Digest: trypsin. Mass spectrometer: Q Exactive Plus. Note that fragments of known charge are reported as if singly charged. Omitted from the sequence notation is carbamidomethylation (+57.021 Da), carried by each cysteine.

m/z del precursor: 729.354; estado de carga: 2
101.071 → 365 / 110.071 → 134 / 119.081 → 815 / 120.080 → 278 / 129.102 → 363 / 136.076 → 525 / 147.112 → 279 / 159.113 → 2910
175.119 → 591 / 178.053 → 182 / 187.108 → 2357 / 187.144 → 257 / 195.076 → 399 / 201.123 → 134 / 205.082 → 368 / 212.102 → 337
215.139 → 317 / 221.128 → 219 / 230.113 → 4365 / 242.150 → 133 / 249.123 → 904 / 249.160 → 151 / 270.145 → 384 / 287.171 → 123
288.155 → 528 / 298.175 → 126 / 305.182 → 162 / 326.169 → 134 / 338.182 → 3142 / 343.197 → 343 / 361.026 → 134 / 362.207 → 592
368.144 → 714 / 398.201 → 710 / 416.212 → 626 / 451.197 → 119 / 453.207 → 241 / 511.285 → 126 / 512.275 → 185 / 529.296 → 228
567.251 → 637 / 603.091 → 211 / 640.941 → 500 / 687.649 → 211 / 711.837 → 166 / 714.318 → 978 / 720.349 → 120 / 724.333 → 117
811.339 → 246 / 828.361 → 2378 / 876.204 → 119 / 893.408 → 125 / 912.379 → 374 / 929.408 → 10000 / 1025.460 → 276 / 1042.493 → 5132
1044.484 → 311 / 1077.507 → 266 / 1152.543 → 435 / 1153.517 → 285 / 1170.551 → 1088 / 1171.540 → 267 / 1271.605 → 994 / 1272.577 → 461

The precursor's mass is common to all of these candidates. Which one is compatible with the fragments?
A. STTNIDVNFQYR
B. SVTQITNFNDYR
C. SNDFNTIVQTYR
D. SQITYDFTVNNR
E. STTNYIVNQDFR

Choice B (SVTQITNFNDYR).

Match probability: 99%
Fragment annotation:
* 101.07 = immonium Q
* 120.08 = immonium F
* 136.08 = immonium Y
* 159.11 = a2+
* 175.12 = y1+
* 187.11 = b2+
* 187.14 = int. IT-CO
* 201.12 = int. VT
* 212.10 = int. TQ-H2O
* 215.14 = int. IT
* 230.11 = int. TQ
* 242.15 = int. QI
* 270.15 = b3-H2O+
* 288.16 = b3+
* 338.18 = y2+
* 343.20 = int. TQI
* 398.20 = b4-H2O+
* 416.21 = b4+
* 453.21 = y3+
* 511.29 = b5-H2O+
* 512.28 = b5-NH3+
* 529.30 = b5+
* 567.25 = y4+
* 714.32 = y5+
* 720.35 = p-H2O++
* 811.34 = y6-NH3+
* 828.36 = y6+
* 912.38 = y7-NH3+
* 929.41 = y7+
* 1025.46 = y8-NH3+
* 1042.49 = y8+
* 1152.54 = y9-H2O+
* 1153.52 = y9-NH3+
* 1170.55 = y9+
* 1271.61 = y10+